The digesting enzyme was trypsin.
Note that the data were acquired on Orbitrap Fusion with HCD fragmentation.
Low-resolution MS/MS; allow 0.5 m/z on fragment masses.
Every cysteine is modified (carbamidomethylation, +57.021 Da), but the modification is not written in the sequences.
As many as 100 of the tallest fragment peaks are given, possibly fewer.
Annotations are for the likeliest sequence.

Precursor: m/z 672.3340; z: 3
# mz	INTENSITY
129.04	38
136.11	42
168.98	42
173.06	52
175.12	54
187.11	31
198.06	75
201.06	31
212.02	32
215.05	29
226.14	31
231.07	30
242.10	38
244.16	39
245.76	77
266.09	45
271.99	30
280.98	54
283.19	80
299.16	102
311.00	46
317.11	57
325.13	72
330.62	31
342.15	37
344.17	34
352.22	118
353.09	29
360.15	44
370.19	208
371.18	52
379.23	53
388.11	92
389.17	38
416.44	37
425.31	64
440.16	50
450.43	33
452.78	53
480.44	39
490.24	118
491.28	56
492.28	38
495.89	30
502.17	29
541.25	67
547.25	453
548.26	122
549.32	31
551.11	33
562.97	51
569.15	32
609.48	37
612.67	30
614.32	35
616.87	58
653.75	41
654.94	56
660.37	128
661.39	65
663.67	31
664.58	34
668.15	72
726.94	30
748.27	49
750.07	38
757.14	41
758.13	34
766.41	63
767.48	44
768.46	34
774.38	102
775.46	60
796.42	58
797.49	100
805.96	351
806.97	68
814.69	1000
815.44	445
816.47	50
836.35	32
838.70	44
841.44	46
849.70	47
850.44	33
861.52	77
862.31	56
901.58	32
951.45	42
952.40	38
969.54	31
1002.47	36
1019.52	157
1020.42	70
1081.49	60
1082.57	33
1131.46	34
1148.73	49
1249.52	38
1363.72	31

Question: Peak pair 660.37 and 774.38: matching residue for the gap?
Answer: The gap amounts to 114.01; the matching residue is asparagine (N) at residue mass 114.04.

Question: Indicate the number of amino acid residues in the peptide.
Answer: The peptide is 21 residues long.

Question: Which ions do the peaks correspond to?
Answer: y1 +R = 175.12; y4 +PMS = 490.24; y5 +G = 547.25; y6 +L = 660.37; y7 +N = 774.38; y10 +GTS = 1019.52; y12 +TE = 1249.52; y16^2 = 814.69; b4 = 317.11; b5 +A = 388.11; b9 = 766.41; y2-H2O = 244.16; b3-H2O = 198.06; b4-H2O = 299.16; b5-H2O = 370.19; b5-H2O+i = 371.18; y5+i = 548.26; y6+i = 661.39; y7+i = 775.46; y10+i = 1020.42

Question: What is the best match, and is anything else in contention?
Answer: GSATAPPALTEGTSNLGPMSR
Certainty: 99%

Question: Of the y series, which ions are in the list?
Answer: y1, y4, y5, y6, y7, y10, y12 and y16.

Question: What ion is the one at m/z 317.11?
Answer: m/z 317.11 corresponds to b4, i.e. the first 4 residues (GSAT), charge 1+.

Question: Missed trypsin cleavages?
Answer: No missed cleavages.